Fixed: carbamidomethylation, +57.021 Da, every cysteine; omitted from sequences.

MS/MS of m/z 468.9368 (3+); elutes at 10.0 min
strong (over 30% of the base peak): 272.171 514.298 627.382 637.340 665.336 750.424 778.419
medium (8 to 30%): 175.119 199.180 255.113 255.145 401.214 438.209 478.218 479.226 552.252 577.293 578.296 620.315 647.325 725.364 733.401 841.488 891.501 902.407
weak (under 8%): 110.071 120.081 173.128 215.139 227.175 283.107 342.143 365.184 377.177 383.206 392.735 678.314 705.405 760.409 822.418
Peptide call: GSGVHGGLIILEPR [secure]
Modifications: none
Fragment assignments:
- 110.071: imm H
- 175.119: y1
- 199.180: int(LI-28)
- 227.175: int(LI)
- 255.145: y2-17
- 272.171: y2
- 383.206: y3-18
- 401.214: y3
- 438.209: b5
- 514.298: y4
- 552.252: b7
- 627.382: y5
- 637.340: a8
- 647.325: b8-18
- 665.336: b8
- 750.424: a9
- 760.409: b9-18
- 778.419: b9
- 891.501: b10

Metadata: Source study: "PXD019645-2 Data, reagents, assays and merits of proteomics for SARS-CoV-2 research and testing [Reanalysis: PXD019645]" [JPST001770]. The study provides deep-scale proteomes of cell lines used in SARS-CoV-2 research (Calu-3, Caco-2, ACE2-transfected A549 and Vero E6) and follows proteome changes in Vero E6 cells on viral infection. It also builds spectral libraries for DIA and PRM assays of SARS-CoV-2 proteins. Protein digestion was performed with trypsin. Data acquired on Orbitrap Fusion Lumos.